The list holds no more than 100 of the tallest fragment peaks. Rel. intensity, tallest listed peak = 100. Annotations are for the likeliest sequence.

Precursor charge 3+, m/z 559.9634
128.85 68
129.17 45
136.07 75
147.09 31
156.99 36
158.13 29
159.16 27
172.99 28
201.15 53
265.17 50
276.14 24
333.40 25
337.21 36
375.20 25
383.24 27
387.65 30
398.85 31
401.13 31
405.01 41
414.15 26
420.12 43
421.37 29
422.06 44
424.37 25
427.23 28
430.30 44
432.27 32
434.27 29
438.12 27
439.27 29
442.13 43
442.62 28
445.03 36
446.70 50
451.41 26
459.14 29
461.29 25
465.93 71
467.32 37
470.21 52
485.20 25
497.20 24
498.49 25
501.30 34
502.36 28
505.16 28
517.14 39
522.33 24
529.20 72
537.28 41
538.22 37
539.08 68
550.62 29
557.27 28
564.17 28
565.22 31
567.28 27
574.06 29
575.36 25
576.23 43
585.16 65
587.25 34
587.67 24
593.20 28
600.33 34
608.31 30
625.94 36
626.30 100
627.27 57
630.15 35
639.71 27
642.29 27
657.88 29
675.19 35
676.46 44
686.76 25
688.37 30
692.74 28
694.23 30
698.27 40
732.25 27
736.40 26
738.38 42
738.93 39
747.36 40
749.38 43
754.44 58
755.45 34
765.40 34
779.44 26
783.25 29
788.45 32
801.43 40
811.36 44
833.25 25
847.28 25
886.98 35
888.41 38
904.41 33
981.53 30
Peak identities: y4 (432.27), y5 +P (529.20), y6 +P (626.30), y7 +K (754.44), y8++ +I (434.27), b6 (585.16), b7 +I (698.27), b8 +I (811.36), b11++ +IKP (575.36), y4-H2O (414.15), y7-H2O (736.40), b5-H2O (438.12), y7 isotope (755.45)
Proposed sequence: GM(ox)HGGEIIIKPPAEGR
Match confidence: 0.99
Modified residues: oxidation on M2
Elemental formula: C72H120N22O22S
Theoretical neutral mass: 1676.8668 Da
Matched intensity: 16%
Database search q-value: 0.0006
Precursor neutral mass: 1676.868 Da

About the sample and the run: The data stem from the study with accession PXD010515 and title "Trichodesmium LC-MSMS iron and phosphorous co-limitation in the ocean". The sample under study is from Trichodesmium erythraeum IMS101. Sample conditions: strain: IMS101. enzyme=trypsin. Instrument: Orbitrap Fusion. Fragment masses are of low resolution, good to about 0.5 m/z.